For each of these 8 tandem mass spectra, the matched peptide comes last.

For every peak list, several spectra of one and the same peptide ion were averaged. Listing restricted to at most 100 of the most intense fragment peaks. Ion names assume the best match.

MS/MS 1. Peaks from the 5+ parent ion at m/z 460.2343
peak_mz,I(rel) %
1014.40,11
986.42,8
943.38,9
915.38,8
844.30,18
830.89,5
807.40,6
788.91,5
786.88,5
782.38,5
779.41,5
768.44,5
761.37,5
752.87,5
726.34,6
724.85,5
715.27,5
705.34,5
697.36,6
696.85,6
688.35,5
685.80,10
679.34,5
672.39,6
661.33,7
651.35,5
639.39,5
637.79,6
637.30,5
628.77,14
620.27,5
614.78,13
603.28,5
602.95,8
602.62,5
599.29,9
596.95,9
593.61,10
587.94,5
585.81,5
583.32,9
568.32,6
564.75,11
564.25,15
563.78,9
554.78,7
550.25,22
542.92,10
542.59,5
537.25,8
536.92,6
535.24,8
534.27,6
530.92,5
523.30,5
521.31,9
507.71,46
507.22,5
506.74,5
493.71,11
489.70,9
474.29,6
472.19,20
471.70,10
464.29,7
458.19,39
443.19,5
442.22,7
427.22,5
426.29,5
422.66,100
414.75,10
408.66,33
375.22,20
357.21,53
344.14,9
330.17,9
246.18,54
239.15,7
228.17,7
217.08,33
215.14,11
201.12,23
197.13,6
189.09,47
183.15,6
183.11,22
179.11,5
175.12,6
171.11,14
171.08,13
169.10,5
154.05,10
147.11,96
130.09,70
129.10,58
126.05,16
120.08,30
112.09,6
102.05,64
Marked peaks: y(1) = 147.11, y(2) = 246.18, y(3) = 375.22, y(4) = 474.29, y(6) = 672.39, y(7)^2 = 414.75, y(8)^2 = 464.29, y(9)^2 = 521.31, b(2) = 217.08, b(3) = 330.17, b(6) = 715.27, b(7) = 844.30, b(8) = 943.38, y(1)-H2O = 129.10, y(1)-NH3 = 130.09, y(2)-H2O = 228.17, y(3)-H2O = 357.21, y(3)-H2O^2 = 179.11, a(2) = 189.09, a(8) = 915.38, internal PTVE = 427.22, imm. E = 102.05, imm. R-NH3 = 112.09, imm. F = 120.08
Top hit: SELEAFEVALENVRPTVEVK + a potassium ion in place of a proton (+37.956 Da) (site open)
Confidence: firm, 99%

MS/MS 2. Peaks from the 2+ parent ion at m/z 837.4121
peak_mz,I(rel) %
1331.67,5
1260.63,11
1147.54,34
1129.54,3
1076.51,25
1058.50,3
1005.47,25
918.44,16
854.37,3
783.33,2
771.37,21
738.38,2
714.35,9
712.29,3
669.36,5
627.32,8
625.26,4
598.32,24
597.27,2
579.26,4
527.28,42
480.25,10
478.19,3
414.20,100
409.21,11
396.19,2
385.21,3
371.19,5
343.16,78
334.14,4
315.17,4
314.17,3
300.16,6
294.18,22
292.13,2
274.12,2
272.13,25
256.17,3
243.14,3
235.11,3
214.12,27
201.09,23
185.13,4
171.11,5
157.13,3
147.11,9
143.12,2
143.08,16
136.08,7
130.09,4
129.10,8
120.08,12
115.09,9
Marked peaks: y(1) = 147.11, y(2) = 294.18, y(3) = 409.21, y(4) = 480.25, y(5) = 627.32, y(6) = 714.35, y(7) = 771.37, y(8) = 918.44, y(9) = 1005.47, y(10) = 1076.51, y(11) = 1147.54, y(12) = 1260.63, y(13) = 1331.67, b(1) = 143.08, b(2) = 214.12, b(3) = 343.16, b(4) = 414.20, b(5) = 527.28, b(6) = 598.32, b(7) = 669.36, y(1)-H2O = 129.10, y(1)-NH3 = 130.09, y(10)-H2O = 1058.50, y(11)-H2O = 1129.54, b(4)-H2O = 396.19, b(8)-H2O = 738.38, a(1) = 115.09, a(3) = 315.17, internal AI-CO = 157.13, internal AI = 185.13, internal AE = 201.09, internal SF = 235.11, internal AIA = 256.17, internal AEA = 272.13, internal SFG-H2O = 274.12, internal SFG = 292.13, internal EAI = 314.17, internal FAD = 334.14, internal AEAI = 385.21, imm. F = 120.08
Top hit: (carb)-VAEAIAASFGSFADFK
Confidence: firm, 99%

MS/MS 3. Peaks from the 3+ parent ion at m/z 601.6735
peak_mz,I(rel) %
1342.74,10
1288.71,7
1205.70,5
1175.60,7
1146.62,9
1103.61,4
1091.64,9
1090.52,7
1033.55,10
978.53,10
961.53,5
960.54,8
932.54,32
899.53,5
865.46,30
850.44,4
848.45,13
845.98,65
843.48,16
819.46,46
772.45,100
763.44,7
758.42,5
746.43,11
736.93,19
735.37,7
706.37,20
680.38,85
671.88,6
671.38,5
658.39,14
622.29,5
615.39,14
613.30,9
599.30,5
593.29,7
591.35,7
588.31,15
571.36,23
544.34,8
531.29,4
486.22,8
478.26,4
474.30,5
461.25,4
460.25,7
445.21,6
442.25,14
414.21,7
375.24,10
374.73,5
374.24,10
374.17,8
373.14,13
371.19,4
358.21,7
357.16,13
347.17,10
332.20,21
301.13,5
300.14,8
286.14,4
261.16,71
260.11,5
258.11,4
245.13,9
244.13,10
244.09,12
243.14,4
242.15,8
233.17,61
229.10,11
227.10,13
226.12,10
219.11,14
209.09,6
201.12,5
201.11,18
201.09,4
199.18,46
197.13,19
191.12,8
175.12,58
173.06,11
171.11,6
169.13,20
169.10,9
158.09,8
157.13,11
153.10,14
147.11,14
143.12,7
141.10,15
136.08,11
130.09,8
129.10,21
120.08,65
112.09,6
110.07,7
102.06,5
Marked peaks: y(1) = 147.11, y(2) = 261.16, y(3) = 374.24, y(5) = 544.34, y(6) = 615.39, y(7) = 746.43, y(8) = 843.48, b(9) = 960.54, y(1)-H2O = 129.10, y(1)-NH3 = 130.09, y(2)-NH3 = 244.13, a(2) = 199.18, a(9) = 932.54, b(9)+i = 961.53
Top hit: IIDGAELLIPMAGLINK and a sodium ion in place of a proton (+21.982 Da), position not fixed by the fragments
Confidence: good, 90%

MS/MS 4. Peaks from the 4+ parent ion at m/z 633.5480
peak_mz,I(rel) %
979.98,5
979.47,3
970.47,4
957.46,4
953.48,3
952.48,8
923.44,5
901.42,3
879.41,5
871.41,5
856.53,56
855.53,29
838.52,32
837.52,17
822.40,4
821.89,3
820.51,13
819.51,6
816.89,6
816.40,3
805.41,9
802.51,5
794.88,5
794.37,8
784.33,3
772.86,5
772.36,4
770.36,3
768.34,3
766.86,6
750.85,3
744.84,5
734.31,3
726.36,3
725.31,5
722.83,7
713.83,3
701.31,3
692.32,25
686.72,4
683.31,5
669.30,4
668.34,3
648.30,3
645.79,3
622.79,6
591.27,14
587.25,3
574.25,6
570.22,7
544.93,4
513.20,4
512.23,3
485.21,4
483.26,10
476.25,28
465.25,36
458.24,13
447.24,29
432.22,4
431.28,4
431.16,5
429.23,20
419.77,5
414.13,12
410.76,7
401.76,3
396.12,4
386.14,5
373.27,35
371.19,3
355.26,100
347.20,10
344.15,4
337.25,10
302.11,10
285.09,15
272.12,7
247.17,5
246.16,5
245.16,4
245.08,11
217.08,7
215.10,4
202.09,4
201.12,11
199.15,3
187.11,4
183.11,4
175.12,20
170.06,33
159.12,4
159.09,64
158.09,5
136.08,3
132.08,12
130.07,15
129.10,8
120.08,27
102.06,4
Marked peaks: y(1) = 175.12, y(2) = 246.16, y(3) = 347.20, y(4) = 476.25, y(5) = 591.27, y(6) = 692.32, y(7) = 805.41, y(8) = 952.48, y(17)^2 = 923.44, b(2) = 302.11, b(3) = 431.16, b(5) = 587.25, y(1)-NH3 = 158.09, y(4)-H2O = 458.24, y(5)-NH3 = 574.25, internal AEA = 272.12, internal DEV = 344.15, internal VAEA = 371.19, imm. E = 102.06, imm. F = 120.08, imm. W = 159.09, y(8)+i = 953.48
Top hit: WDEVGVDVVAEATGLFLTDETAR with a potassium ion in place of a proton (+37.956 Da); the site is not settled
Confidence: firm, 99%

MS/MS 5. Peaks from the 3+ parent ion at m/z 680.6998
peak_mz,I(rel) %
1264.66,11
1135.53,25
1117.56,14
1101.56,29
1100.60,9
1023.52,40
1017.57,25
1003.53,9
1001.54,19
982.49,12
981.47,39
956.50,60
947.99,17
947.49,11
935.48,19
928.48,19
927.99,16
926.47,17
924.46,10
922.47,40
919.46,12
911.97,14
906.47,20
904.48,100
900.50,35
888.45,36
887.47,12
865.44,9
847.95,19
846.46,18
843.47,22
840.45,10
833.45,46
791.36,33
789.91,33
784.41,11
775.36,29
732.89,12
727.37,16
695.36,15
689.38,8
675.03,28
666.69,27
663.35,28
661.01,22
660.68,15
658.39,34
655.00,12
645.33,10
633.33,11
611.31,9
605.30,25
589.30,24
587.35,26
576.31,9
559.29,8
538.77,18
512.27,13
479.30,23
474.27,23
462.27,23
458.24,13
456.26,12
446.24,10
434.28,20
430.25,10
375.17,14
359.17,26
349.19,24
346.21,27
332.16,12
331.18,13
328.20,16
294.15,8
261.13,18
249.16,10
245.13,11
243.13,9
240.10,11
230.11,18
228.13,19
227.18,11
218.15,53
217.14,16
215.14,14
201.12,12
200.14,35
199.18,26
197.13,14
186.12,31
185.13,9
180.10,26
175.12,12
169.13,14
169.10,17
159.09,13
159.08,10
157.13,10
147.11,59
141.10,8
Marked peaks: y(1) = 169.10, y(9) = 922.47, y(10) = 1023.52, y(10)^2 = 512.27, y(13) = 1264.66, y(14)^2 = 689.38, y(15)^2 = 732.89, y(16)^2 = 789.91, y(17)^2 = 846.46, y(18)^2 = 927.99, y(19)^2 = 956.50, b(2) = 186.12, b(3) = 349.19, b(4) = 462.27, b(5) = 576.31, b(6) = 663.35, b(8) = 833.45, b(9) = 904.48, b(10) = 1017.57, y(19)-H2O^2 = 947.49, y(19)-NH3^2 = 947.99, b(3)-H2O = 331.18, b(3)-NH3 = 332.16, b(5)-NH3 = 559.29, b(6)-H2O = 645.33, b(9)-NH3 = 887.47, b(11)-H2O = 1100.60, a(4) = 434.28, parent-NH3^3 = 675.03, y(18)^2+i = 928.48
Top hit: KGYINSLGALTGGQALQQAK with a sodium ion in place of a proton (+21.982 Da) (unlocalised)
Confidence: firm, 99%

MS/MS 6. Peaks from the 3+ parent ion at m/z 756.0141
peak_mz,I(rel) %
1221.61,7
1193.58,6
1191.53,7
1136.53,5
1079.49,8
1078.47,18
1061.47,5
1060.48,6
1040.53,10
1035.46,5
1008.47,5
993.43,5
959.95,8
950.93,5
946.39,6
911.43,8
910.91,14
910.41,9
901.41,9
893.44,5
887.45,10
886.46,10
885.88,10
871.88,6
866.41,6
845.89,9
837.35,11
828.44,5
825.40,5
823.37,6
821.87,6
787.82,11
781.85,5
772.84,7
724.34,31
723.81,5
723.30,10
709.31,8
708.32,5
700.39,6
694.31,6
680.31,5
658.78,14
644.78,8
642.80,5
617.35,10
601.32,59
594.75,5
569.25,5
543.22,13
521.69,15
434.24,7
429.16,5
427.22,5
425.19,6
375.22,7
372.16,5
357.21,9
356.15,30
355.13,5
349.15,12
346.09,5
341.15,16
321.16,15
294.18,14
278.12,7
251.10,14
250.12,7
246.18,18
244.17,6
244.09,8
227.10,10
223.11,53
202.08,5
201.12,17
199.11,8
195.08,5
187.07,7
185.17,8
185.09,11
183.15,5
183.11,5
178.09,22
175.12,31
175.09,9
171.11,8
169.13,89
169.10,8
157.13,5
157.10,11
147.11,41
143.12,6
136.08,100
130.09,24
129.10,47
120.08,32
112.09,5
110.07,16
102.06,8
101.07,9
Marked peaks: y(1) = 147.11, y(2) = 246.18, y(3) = 375.22, y(5) = 601.32, y(6) = 700.39, y(7) = 828.44, y(9) = 1040.53, y(14)^2 = 781.85, y(16)^2 = 845.89, y(17)^2 = 910.41, y(18)^2 = 959.95, y(19)^2 = 1008.47, b(2) = 251.10, y(1)-H2O = 129.10, y(1)-NH3 = 130.09, y(3)-H2O = 357.21, y(17)-H2O^2 = 901.41, y(18)-H2O^2 = 950.93, a(2) = 223.11, internal PDQ = 341.15, internal PEE = 356.15, imm. Q = 101.07, imm. E = 102.06, imm. Y = 136.08, y(17)^2+i = 910.91
Top hit: YSPVEGADANALPDQVPEEVK, carrying a potassium ion in place of a proton (+37.956 Da) at an undetermined site
Confidence: firm, 99%

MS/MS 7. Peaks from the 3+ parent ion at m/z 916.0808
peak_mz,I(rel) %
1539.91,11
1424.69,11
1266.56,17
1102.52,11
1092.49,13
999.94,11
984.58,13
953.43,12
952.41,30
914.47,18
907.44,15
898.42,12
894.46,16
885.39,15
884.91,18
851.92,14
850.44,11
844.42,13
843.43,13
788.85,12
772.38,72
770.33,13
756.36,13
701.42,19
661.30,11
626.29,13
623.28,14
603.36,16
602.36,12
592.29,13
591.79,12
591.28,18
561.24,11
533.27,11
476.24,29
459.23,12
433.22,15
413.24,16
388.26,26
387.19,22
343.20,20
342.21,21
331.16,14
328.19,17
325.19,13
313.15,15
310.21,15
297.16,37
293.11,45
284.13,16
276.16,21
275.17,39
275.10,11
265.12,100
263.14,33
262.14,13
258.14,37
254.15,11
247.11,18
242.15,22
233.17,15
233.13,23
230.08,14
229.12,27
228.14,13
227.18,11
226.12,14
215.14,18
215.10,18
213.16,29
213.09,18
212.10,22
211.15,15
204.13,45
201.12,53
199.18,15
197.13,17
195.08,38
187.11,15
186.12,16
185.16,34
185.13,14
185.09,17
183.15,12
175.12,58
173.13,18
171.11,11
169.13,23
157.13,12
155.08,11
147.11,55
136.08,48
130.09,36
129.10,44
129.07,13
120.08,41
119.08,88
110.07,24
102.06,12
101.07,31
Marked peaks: y(1) = 147.11, y(2) = 276.16, y(4) = 476.24, y(7) = 772.38, y(8) = 843.43, y(9) = 914.47, b(3) = 331.16, b(5) = 459.23, y(1)-H2O = 129.10, y(1)-NH3 = 130.09, y(2)-H2O = 258.14, y(3)-H2O = 387.19, b(2)-H2O = 212.10, b(2)-NH3 = 213.09, b(3)-H2O = 313.15, imm. Q = 101.07, imm. E = 102.06, imm. F = 120.08
Top hit: TQTGALIM(ox)IFDSADGAADAAPAQAEEK and a potassium ion in place of a proton (+37.956 Da), position not fixed by the fragments
Confidence: good, 90%

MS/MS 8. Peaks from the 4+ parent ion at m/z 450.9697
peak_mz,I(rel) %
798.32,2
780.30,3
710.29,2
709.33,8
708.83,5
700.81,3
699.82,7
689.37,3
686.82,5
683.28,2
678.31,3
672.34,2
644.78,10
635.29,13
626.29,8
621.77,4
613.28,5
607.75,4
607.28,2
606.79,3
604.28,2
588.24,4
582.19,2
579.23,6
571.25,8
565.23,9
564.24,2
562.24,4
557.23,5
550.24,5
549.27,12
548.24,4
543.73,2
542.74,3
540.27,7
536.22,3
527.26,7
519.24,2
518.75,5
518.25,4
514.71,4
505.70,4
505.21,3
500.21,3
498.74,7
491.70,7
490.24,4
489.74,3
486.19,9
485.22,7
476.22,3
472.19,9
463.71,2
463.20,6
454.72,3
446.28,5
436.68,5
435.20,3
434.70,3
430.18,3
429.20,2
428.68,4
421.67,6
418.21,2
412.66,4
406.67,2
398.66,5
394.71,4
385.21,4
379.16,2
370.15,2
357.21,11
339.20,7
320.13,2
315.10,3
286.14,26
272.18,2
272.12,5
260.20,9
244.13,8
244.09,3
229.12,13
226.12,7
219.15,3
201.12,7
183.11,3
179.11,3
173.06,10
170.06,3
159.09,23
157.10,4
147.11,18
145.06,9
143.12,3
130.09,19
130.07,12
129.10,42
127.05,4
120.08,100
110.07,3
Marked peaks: y(1) = 147.11, y(2) = 260.20, y(3) = 446.28, y(5) = 689.37, y(10)^2 = 606.79, y(11)^2 = 635.29, y(12)^2 = 708.83, b(2) = 229.12, b(3) = 286.14, b(4) = 385.21, y(1)-H2O = 129.10, y(1)-NH3 = 130.09, y(5)-NH3 = 672.34, y(11)-H2O^2 = 626.29, y(12)-H2O^2 = 699.82, a(2) = 201.12, a(4) = 357.21, internal DGV = 272.12, internal NEW = 430.18, imm. F = 120.08, imm. W = 159.09, y(10)^2+i = 607.28, y(12)^2+i = 709.33
Top hit: IDGVFGDTAVVNEWLK plus a potassium ion in place of a proton (+37.956 Da), site not determined
Confidence: firm, 99%

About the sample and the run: The sample under study is from Escherichia coli. Fragmentation was done with HCD.